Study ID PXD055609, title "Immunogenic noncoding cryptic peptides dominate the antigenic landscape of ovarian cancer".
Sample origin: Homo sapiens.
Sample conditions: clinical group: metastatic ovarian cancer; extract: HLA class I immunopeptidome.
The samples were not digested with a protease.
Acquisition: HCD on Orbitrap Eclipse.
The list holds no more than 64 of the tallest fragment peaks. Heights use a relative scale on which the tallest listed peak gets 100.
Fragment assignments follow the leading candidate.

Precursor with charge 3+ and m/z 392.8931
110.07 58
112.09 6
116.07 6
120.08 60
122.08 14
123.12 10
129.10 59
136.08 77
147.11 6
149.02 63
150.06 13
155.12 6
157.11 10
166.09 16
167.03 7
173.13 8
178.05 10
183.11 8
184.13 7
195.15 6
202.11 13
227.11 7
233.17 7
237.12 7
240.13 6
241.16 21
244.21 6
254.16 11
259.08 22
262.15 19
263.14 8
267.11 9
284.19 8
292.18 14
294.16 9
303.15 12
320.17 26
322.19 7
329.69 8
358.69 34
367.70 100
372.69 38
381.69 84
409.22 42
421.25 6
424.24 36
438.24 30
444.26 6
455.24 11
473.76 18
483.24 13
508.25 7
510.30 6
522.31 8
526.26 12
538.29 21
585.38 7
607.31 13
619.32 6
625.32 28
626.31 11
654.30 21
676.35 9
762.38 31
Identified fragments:
b2: 254.16
b4: 538.29
b5: 625.32
b6: 762.38
b6²⁺: 381.69
b7²⁺: 438.24
b8²⁺: 473.76
b5-H2O: 607.31
b6-H2O²⁺: 372.69
a4: 510.30
H immonium: 110.07
R-NH3 immonium: 112.09
F immonium: 120.08
Peptide call: RPFHSHLAVL
Reliability: 0.99
Also possible: n/a
Modifications: none | Monoisotopic mass: 1175.6564 Da | Error: +0.9 ppm | Matched intensity: 32% | Bonds covered: 6 of 9 | Measured neutral mass: 1175.657 Da | Residues the ladder does not order: R1-P2, F3-H4, V9-L10
Likely also present: RYYGNISRF (3+), giving y1 166.09, b2 320.17, y2 322.19, y3 409.22, b3 483.24, y4 522.31, b5 654.30